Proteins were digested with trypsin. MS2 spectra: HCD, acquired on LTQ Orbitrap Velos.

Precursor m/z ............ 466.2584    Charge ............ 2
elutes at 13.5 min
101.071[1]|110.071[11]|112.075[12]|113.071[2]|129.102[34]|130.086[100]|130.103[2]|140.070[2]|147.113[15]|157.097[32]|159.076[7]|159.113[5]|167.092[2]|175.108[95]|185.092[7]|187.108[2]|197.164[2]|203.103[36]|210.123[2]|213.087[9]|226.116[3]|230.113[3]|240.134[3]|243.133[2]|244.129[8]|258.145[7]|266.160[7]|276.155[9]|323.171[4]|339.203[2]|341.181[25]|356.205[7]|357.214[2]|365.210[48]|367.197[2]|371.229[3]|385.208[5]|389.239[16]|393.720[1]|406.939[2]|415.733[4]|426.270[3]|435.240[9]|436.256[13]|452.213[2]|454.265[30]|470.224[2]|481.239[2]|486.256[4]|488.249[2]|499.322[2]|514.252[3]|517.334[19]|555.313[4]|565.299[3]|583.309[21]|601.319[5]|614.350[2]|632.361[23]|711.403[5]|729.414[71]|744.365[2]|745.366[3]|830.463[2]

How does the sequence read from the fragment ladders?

The neutral mass is 930.502 Da for the 2+ precursor at m/z 466.2584.

y ladder (C-terminus first), start = water + proton (19.018):
y1 147.113: +128.095 = K
y2 276.155: +129.042 = E
y3 389.239: +113.084 = L/I
y4 517.334: +128.095 = K
y5 632.361: +115.027 = D
y6 729.414: +97.053 = P
y7 830.463: +101.049 = T
Difference between MH+ and the last y ion: 101.05 = T

The sequence assigned to this spectrum is TTPDKLEK, and its computed mass is 930.502 Da. The ladders do not distinguish L from I.

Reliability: 0.99
Peak annotations:
y1-H2O: 129.102
y1-NH3: 130.086
y1: 147.113
a2: 175.108
b2-H2O: 185.092
b2: 203.103
int. PD: 213.087
int. LE: 243.133
int. DK: 244.129
y2-H2O: 258.145
y2: 276.155
int. PDK: 341.181
y6-H2O^2+: 356.205
int. DKL: 357.214
y6^2+: 365.210
y3-H2O: 371.229
y3: 389.239
y7^2+: 415.733
int. PDKL: 454.265
int. DKLE: 486.256
y4-H2O: 499.322
y4: 517.334
int. PDKLE: 583.309
y5-H2O: 614.350
y5: 632.361
y6-H2O: 711.403
y6: 729.414
y7: 830.463